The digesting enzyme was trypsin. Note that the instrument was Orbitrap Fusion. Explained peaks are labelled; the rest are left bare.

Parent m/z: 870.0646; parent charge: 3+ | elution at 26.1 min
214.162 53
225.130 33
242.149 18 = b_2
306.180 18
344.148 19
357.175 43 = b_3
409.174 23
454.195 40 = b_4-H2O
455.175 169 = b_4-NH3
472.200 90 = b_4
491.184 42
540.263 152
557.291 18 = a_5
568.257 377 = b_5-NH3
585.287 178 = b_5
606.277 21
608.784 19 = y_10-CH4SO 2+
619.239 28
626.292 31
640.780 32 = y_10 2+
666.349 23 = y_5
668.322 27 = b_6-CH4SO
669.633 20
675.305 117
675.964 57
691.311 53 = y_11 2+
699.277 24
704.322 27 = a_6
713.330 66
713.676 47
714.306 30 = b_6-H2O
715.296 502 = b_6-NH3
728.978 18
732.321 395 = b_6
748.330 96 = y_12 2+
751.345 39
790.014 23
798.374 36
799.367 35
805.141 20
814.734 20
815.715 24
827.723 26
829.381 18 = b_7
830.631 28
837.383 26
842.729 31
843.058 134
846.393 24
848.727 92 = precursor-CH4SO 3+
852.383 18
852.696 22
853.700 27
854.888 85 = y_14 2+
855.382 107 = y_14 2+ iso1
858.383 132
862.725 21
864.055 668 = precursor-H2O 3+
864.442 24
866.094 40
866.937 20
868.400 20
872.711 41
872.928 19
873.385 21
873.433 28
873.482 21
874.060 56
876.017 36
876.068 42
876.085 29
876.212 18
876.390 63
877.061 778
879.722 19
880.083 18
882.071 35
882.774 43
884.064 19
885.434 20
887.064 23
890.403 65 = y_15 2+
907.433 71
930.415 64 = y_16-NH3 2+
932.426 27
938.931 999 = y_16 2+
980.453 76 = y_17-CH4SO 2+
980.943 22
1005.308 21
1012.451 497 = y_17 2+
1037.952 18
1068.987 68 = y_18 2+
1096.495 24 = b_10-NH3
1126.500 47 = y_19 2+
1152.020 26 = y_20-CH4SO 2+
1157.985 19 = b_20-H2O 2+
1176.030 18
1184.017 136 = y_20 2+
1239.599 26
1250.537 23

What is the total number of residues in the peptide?
22 residues in total.

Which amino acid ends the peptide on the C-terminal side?
That is arginine (R).

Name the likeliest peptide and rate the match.
QLDDIM[+15.9949]PANVNTEM[+15.9949]SNHYNITR (prob. 0.99)